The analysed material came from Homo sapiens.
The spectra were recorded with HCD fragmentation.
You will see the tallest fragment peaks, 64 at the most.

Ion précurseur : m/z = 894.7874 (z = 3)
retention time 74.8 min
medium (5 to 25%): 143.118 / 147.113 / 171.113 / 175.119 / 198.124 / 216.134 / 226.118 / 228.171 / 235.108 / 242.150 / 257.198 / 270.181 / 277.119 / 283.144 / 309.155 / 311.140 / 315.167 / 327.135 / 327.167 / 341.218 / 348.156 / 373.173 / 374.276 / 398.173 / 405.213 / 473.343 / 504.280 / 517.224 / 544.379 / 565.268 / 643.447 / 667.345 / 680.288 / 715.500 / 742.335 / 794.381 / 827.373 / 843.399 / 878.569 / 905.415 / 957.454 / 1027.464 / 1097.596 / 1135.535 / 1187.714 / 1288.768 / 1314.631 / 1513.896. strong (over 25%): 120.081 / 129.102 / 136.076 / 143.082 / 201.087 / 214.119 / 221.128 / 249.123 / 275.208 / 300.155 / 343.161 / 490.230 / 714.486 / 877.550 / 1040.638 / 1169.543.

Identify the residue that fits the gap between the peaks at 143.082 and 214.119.
With a residue mass of 71.037, alanine (A) matches the gap of 71.037.

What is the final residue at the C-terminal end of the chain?
Lysine, i.e. K.

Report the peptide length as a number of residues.
23 residues long.

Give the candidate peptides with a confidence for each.
[+43.0058]-VAEFYGSKEDPQTFYYAVAVVKK (0.99)

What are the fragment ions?
- 147.113: y1
- 275.208: y2
- 374.276: y3
- 473.343: y4
- 544.379: y5
- 643.447: y6
- 714.486: y7
- 877.550: y8
- 143.082: b1
- 214.119: b2
- 343.161: b3
- 490.230: b4
- 129.102: y1-H2O
- 257.198: y2-H2O
- 315.167: a3
- 143.118: internal-AV-CO
- 171.113: internal-AV
- 198.124: internal-PQ-CO
- 201.087: internal-AE
- 216.134: internal-SK
- 221.128: internal-TF-CO
- 226.118: internal-PQ
- 228.171: internal-VK
- 235.108: internal-YA
- 242.150: internal-AVA
- 249.123: internal-TF
- 270.181: internal-VAV
- 277.119: internal-EF
- 283.144: internal-FY-CO
- 309.155: internal-PQT-H2O
- 311.140: internal-FY
- 327.135: internal-YY
- 327.167: internal-PQT
- 341.218: internal-AVAV
- 348.156: internal-AEF
- 373.173: internal-KED
- 398.173: internal-YYA
- 405.213: internal-YAVA
- 120.081: immonium F
- 136.076: immonium Y

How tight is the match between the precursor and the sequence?
Expected m/z 894.7865; deviation +1.0 ppm.

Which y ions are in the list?
y1, y2, y3, y4, y5, y6, y7 and y8.

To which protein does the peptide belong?
Serotransferrin (TF, P02787), residues 100 to 122.